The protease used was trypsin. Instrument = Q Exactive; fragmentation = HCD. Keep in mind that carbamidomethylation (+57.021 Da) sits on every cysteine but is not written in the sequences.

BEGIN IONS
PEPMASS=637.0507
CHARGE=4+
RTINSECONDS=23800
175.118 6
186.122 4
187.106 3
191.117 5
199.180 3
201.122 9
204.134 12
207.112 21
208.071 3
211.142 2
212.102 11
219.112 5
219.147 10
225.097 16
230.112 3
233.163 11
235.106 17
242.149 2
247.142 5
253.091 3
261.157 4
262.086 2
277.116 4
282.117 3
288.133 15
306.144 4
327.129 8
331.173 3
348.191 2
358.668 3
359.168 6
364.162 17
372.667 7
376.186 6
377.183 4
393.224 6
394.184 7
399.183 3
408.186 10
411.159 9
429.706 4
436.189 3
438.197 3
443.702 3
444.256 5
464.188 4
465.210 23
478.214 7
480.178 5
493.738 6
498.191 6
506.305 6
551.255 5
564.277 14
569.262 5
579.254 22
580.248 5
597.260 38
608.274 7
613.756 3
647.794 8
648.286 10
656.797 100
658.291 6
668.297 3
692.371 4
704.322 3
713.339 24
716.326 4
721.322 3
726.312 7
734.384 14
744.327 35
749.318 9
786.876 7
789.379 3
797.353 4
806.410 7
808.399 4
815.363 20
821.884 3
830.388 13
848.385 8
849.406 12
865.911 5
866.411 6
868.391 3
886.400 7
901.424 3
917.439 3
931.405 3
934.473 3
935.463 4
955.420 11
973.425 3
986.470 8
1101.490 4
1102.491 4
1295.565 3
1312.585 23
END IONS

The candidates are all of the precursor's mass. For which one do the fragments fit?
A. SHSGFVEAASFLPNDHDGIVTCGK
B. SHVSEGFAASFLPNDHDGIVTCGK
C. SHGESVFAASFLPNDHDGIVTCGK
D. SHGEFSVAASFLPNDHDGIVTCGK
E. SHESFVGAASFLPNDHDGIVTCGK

Candidate C: SHGESVFAASFLPNDHDGIVTCGK.

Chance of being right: 99%
Fragment ions: {"y12^2": 656.797, "b6": 597.260, "b7": 744.327, "y13^2": 713.339, "y4": 465.210, "y12": 1312.585, "b6-H2O": 579.254, "internal SF-CO": 207.112, "b8": 815.363, "y3": 364.162, "internal SF": 235.106, "b2": 225.097, "internal ASF-H2O": 288.133, "y5": 564.277, "y7": 734.384, "y15^2": 830.388, "y2": 204.134, "y8": 849.406, "internal FL-CO": 233.163, "internal PN": 212.102, "b10-H2O": 955.420, "internal VF-CO": 219.147, "b8^2": 408.186, "y12-NH3^2": 648.286, "internal VT": 201.122, "b4": 411.159, "internal PND": 327.129, "y9": 986.470, "y12-H2O^2": 647.794, "b7^2": 372.667, "b7-H2O": 726.312, "y11^2": 608.274, "b9": 886.400, "b10-H2O^2": 478.214, "y14^2": 786.876, "b5": 498.191, "y9^2": 493.738, "y16^2 iso1": 866.411, "y10^2": 551.255, "internal FA-CO": 191.117, "internal VF": 247.142, "a6": 569.262, "y16^2": 865.911, "internal FA": 219.112, "b5-H2O": 480.178, "b8-H2O": 797.353, "y2-H2O": 186.122, "internal ASF": 306.144, "b11-H2O": 1102.491, "y10": 1101.490, "internal PNDH": 464.188, "internal FL": 261.157, "y12-NH3": 1295.565, "b9^2": 443.702, "b3": 282.117, "internal AAS": 230.112, "y12^3": 438.197, "b9-H2O": 868.391, "b10": 973.425, "y17^2": 901.424, "b8-H2O^2": 399.183, "y2-NH3": 187.106, "y15-NH3^2": 821.884, "internal DH": 253.091, "internal TC": 262.086, "internal LP": 211.142, "internal SFL": 348.191}